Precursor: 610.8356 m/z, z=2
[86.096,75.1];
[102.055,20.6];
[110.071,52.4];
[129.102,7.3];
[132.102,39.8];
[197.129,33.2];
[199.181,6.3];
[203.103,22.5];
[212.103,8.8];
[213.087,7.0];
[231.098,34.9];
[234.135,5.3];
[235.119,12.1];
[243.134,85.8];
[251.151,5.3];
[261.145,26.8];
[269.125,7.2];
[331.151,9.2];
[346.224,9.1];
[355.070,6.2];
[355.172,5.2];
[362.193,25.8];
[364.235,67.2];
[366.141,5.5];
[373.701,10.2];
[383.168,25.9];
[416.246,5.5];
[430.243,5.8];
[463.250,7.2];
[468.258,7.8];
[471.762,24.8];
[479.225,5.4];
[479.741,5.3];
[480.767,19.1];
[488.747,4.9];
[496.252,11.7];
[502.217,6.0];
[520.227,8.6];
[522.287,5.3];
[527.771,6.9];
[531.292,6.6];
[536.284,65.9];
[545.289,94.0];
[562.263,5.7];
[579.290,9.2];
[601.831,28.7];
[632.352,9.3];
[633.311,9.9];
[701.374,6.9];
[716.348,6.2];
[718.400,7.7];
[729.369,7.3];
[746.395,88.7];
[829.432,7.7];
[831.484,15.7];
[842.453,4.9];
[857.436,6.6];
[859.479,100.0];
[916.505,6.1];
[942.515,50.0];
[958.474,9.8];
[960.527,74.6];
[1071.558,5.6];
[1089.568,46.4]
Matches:
#1 ILHPNGNITEL - very strong, 99%
Modifications: none; Theoretical neutral mass: 1219.6561 Da; Protein: Staphylococcal nuclease domain-containing protein 1 (SND1, Q7KZF4); Location: 277-287; Species: Homo sapiens; Observed mass: 1219.657 Da; Residues the ladder does not order: I1-H3, P4-G6
Fragment annotation: {"859.479": "b(8)", "545.289": "b(10)²⁺", "746.395": "b(7)", "243.134": "y(2)-H2O", "86.096": "L/I immonium", "960.527": "b(9)", "364.235": "b(3)", "536.284": "b(10)-H2O²⁺", "110.071": "H immonium", "942.515": "b(9)-H2O", "1089.568": "b(10)", "132.102": "y(1)", "231.098": "int(TE)", "601.831": "parent-H2O²⁺", "261.145": "y(2)", "383.168": "int(PNGN)", "362.193": "y(3)", "471.762": "b(9)-H2O²⁺", "203.103": "int(TE-CO)", "102.055": "E immonium", "480.767": "b(9)²⁺", "831.484": "a(8)", "235.119": "int(HP)", "496.252": "int(PNGNI)", "373.701": "b(7)²⁺", "632.352": "b(6)", "346.224": "b(3)-H2O", "212.103": "int(PN)", "718.400": "a(7)", "729.369": "b(7)-NH3", "269.125": "int(PNG)", "213.087": "int(TE-H2O)", "857.436": "y(8)", "199.181": "a(2)", "430.243": "b(8)²⁺", "1071.558": "b(10)-H2O", "251.151": "int(LH)", "488.747": "y(9)-H2O²⁺", "842.453": "b(8)-NH3"}

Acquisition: The sample derives from Homo sapiens. These peptides were analyzed without prior protease digestion. Acquisition details: instrument Orbitrap Fusion, fragmentation HCD.